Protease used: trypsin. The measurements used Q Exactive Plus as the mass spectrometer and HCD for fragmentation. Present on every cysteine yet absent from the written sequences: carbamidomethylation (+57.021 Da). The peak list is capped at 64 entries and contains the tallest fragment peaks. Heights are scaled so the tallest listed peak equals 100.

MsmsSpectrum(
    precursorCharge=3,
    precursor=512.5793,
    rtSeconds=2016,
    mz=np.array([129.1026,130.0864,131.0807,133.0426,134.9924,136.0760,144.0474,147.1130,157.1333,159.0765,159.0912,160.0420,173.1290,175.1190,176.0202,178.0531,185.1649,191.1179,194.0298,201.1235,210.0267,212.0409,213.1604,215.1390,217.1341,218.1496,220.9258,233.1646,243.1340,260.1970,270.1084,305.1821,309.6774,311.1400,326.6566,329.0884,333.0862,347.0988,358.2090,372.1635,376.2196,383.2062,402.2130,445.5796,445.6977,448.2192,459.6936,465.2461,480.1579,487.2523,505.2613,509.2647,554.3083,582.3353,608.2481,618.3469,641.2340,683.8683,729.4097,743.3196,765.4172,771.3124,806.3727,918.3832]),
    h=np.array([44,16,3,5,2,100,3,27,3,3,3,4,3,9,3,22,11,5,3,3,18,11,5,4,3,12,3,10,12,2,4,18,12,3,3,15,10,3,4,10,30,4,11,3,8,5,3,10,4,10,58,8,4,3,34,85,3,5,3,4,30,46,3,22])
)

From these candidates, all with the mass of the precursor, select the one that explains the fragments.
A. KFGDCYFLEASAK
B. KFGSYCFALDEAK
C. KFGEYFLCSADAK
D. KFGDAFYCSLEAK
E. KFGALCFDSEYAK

Option: A; peptide: KFGDCYFLEASAK.

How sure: 99%
What each peak is: 129.1026 = y_1-H2O, 130.0864 = y_1-NH3, 131.0807 = AS-CO internal, 133.0426 = immonium C(cam), 136.0760 = immonium Y, 147.1130 = y_1, 159.0765 = AS internal, 201.1235 = y_2-NH3, 215.1390 = LE-CO internal, 218.1496 = y_2, 243.1340 = LE internal, 305.1821 = y_3, 309.6774 = y_6(2+), 311.1400 = YF internal, 333.0862 = GDC internal, 358.2090 = y_4-H2O, 376.2196 = y_4, 383.2062 = y_7(2+), 448.2192 = b_4, 459.6936 = b_7(2+), 480.1579 = FGDC internal, 487.2523 = y_5-H2O, 505.2613 = y_5, 608.2481 = b_5, 618.3469 = y_6, 743.3196 = a_6, 765.4172 = y_7, 771.3124 = b_6, 918.3832 = b_7